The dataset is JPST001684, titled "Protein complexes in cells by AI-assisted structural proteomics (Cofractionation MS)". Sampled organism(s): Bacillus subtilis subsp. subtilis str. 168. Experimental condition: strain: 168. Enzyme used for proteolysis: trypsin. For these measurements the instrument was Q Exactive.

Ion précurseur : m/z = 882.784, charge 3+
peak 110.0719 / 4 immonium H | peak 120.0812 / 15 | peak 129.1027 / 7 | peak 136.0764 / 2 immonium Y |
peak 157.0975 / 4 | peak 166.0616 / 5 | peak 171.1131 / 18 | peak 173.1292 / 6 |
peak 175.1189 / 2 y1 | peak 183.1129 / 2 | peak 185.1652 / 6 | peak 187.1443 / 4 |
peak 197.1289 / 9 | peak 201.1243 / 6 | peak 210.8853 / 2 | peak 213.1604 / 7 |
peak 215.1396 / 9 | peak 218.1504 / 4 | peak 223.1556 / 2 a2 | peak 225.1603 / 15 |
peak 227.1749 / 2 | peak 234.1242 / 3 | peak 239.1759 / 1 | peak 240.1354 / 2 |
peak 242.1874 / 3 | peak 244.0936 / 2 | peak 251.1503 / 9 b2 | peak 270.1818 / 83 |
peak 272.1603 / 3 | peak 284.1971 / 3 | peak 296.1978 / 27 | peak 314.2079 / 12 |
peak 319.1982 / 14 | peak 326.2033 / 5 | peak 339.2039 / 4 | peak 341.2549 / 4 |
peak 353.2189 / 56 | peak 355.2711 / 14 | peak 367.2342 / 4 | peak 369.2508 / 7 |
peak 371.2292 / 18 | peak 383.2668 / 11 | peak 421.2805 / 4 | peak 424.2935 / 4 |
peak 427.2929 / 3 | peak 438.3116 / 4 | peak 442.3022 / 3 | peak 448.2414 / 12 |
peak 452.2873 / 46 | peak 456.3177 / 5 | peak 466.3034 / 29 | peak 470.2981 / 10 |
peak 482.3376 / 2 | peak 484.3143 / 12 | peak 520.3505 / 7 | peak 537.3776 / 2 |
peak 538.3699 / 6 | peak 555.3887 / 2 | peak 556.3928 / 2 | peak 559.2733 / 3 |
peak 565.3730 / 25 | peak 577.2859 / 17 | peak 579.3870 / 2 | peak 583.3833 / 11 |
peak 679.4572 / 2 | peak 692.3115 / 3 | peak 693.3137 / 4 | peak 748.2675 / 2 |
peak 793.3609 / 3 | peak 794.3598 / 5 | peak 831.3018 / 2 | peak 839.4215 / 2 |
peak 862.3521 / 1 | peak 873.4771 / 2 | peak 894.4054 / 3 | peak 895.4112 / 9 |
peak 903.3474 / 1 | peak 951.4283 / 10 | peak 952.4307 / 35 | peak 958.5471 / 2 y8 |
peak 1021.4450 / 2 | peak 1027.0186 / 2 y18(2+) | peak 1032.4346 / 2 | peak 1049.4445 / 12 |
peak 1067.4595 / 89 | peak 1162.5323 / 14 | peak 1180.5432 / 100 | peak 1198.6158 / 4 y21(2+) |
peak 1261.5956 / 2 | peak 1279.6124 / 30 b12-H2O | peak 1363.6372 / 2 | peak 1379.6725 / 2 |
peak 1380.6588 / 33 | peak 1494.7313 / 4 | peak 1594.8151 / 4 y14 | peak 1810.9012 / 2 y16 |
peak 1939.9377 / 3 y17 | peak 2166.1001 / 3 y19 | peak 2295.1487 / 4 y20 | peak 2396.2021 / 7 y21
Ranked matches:
1. IHTELIETDSTGLYDALREQVSR	90%
Calculated mass: 2645.3297 Da
Backbone bonds with an ion: 9 of 22
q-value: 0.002
Protein match: Lactate utilization protein C (lutC, O32259)
Protein positions: 62-84
Taxon: Bacillus subtilis
Neutral mass: 2645.330 Da
Order not fixed by the main ion series: I1-H2, T8-D9, S10-D15, A16-S22